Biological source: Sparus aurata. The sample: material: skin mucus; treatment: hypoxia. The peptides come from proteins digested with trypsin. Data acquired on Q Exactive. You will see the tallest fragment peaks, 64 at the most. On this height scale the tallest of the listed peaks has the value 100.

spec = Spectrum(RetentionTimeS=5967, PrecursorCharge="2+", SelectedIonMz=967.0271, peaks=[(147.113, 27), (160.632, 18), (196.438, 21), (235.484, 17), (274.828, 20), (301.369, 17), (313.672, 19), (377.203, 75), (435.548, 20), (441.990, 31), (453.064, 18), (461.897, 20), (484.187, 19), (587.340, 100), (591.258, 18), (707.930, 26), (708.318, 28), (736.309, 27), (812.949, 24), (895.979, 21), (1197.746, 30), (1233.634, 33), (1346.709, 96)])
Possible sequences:
- C(pyrocam)KTEPHTGLLLLPITEK [0.35]
Precursor neutral mass: 1932.040 Da
Peak annotations: 587.340 (y5) | 1346.709 (b12) | 377.203 (y3) | 1233.634 (b11) | 1197.746 (y11) | 708.318 (a6) | 736.309 (b6) | 147.113 (y1) | 484.187 (b4-H2O)